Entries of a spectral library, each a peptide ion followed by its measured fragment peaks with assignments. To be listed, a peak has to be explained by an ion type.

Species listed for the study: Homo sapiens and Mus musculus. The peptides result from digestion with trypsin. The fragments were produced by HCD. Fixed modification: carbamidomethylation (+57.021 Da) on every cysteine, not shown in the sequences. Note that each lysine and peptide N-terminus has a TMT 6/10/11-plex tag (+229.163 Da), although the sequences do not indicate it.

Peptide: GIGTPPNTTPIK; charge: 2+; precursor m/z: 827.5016
230.169 | 100 [whole tag]
287.190 | 25 [b1]
309.155 | 11 [internal PPN]
372.278 | 16 [a2]
376.275 | 59 [y1]
400.274 | 11 [b2]
457.295 | 23 [b3]
530.346 | 27 [a4]
540.327 | 8 [b4-H2O]
548.828 | 16 [y8++]
558.345 | 42 [b4]
586.409 | 55 [y3]
687.459 | 12 [y4]
999.603 | 8 [y7]
1068.591 | 9 [b9]
1096.652 | 31 [y8]
Reliability: 99%

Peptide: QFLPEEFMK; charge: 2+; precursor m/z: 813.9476
227.101 | 7 [internal PE]
230.170 | 100 [whole tag]
330.234 | 24 [a1]
358.229 | 69 [b1]
376.276 | 35 [y1]
477.304 | 20 [a2]
505.297 | 95 [b2]
507.316 | 19 [y2]
590.388 | 17 [a3]
618.380 | 62 [b3]
654.384 | 21 [y3]
783.426 | 12 [y4]
844.473 | 10 [b5]
973.511 | 14 [b6]
1009.520 | 95 [y6]
1120.582 | 6 [b7]
1122.609 | 13 [y7]
1269.670 | 17 [y8]
Reliability: 90%

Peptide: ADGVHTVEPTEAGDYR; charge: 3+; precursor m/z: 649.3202
110.071 | 44 [immonium H]
175.118 | 14 [y1]
230.169 | 16 [whole tag]
239.114 | 6 [internal HT]
321.155 | 6 [y2-NH3]
338.181 | 100 [y2]
355.194 | 60 [b5++]
396.713 | 60 [b6-H2O++]
405.718 | 41 [b6++]
416.234 | 17 [b2]
446.247 | 8 [b7-H2O++]
473.254 | 28 [b3]
510.767 | 8 [b8-H2O++]
519.773 | 7 [b8++]
544.328 | 35 [a4]
572.323 | 94 [b4]
581.268 | 16 [y5]
709.380 | 12 [b5]
710.310 | 5 [y6]
811.357 | 9 [y7]
890.399 | 6 [y8-H2O]
908.408 | 60 [y8]
1019.439 | 8 [y9-H2O]
1037.450 | 15 [y9]
1136.519 | 9 [y10]
1237.565 | 7 [y11]
Reliability: 99%